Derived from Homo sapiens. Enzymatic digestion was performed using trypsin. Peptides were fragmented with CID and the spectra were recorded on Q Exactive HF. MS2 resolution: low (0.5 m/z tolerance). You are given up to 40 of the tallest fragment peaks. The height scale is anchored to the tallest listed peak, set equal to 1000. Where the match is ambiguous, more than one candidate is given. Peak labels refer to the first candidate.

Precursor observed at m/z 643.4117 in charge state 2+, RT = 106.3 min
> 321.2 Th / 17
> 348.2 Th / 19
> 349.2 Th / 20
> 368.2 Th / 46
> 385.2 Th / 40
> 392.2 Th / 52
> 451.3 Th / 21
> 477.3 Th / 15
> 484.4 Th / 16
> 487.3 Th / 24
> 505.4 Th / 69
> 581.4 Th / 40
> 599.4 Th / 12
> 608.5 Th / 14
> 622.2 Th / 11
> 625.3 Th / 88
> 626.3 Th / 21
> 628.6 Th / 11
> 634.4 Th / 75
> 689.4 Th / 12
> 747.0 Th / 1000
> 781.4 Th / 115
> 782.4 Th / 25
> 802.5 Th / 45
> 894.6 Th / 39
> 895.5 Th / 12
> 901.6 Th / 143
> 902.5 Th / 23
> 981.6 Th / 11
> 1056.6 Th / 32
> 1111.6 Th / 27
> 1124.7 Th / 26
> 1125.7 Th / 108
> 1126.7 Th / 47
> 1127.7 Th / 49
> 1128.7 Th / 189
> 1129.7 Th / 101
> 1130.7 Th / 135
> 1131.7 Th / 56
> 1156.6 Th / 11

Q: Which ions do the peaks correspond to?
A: 368.2 y3-NH3; 385.2 y3; 392.2 b1; 477.3 a2; 487.3 b2-H2O; 505.4 b2; 634.4 precursor-H2O^2; 689.4 b4; 781.4 y7; 782.4 y7 13C; 802.5 b5; 894.6 y8; 895.5 y8 13C; 901.6 b6; 902.5 b6 13C; 1111.6 b8

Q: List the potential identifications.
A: [TMTpro]-SLPSLVPLR (firm, 99%)

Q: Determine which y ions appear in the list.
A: y3, y7 and y8.

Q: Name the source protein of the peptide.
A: Transformation/transcription domain-associated protein (TRRAP, Q9Y4A5), residues 1358 to 1366.

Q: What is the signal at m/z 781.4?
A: The signal at m/z 781.4 is annotated y7: the last 7 residues (PSLVPLR), charge 1+.

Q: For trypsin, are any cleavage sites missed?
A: No missed cleavages.